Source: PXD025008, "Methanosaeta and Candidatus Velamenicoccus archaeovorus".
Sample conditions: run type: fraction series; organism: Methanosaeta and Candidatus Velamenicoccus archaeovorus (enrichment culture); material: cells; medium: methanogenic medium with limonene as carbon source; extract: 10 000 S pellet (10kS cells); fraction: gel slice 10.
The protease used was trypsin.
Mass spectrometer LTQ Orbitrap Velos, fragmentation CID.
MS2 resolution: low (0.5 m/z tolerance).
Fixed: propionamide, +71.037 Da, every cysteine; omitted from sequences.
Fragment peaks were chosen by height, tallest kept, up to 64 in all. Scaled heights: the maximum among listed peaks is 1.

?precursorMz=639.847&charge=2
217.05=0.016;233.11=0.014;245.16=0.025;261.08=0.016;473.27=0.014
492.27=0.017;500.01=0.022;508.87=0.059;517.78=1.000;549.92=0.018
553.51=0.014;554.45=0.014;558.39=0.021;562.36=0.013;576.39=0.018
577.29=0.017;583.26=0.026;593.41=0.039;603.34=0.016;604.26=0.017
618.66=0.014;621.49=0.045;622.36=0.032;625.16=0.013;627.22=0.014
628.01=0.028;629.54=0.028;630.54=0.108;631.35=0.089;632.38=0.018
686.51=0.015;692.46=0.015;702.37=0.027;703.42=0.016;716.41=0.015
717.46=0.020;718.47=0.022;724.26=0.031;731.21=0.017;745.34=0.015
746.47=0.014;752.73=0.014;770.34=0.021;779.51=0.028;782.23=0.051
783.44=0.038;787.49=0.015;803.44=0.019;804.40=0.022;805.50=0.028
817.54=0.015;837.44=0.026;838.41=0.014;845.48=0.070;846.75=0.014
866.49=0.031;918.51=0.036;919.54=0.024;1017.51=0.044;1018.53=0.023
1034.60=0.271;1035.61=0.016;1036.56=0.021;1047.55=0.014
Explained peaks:
mz,ion
245.16,b2
517.78,y10²⁺
583.26,y11²⁺
593.41,y5
630.54,precursor-H2O²⁺
779.51,y7
866.49,y8
1017.51,y10-NH3
1018.53,y10-NH3+i
1034.60,y10
1035.61,y10+i
Interpretation: IMPASSVTFLGR (confidence 99%)
Calculated monoisotopic mass: 1277.6802 Da | Backbone bonds with an ion: 5 of 11 | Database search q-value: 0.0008 | Observed mass: 1277.679 Da